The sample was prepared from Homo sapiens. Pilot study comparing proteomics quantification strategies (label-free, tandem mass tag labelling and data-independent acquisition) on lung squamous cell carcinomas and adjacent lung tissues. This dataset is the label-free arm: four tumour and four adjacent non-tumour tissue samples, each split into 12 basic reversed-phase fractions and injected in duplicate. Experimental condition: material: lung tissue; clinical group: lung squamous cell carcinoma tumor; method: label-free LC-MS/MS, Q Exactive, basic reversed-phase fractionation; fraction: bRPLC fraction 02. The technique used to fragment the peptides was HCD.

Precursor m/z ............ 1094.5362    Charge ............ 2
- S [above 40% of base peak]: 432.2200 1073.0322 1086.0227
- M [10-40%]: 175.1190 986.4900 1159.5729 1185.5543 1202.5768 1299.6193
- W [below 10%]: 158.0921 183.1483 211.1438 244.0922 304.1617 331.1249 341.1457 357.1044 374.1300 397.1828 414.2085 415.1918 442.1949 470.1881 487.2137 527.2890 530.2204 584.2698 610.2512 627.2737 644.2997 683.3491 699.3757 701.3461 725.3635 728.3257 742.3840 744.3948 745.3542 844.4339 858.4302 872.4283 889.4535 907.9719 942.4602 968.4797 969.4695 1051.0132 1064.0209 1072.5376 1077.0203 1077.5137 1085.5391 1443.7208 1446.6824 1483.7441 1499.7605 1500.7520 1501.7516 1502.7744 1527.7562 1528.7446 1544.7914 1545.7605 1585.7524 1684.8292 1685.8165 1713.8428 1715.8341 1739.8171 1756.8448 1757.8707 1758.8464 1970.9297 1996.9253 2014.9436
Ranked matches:
  (carb)-SNEIVRFPTDQLTPDQER: 99%
Modified residues: carbamylation on the N-terminus; Molecular formula: C92H146N28O34; Explained intensity: 62%; From protein: Myeloperoxidase (MPO, P05164); Residues: 231-248; Organism: Homo sapiens; Residues the ladder does not order: S1-E3, V5-R6, P8-D10, P14-D15
Ion assignments:
mz,ion
1086.0227,precursor-NH3(2+)
432.2200,y3
1185.5543,b10-NH3
175.1190,y1
1202.5768,b10
1299.6193,y11
374.1300,b3
969.4695,b8-NH3
627.2737,y5-NH3
644.2997,y5
1446.6824,y12
1739.8171,b15-NH3
470.1881,b4-NH3
1756.8448,b15
487.2137,b4
742.3840,b6
907.9719,y15(2+)
1085.5391,precursor-H2O(2+)
415.1918,y3-NH3
725.3635,b6-NH3
1527.7562,b13-NH3
414.2085,y3-H2O
872.4283,b7-NH3
1585.7524,y13-NH3
745.3542,y6
728.3257,y6-NH3
341.1457,int PDQ
442.1949,int PTDQ
357.1044,b3-NH3
1684.8292,y14-NH3
889.4535,b7
244.0922,int NE
858.4302,y7
304.1617,y2
1996.9253,b17-NH3
1443.7208,b12
158.0921,y1-NH3
530.2204,y4-NH3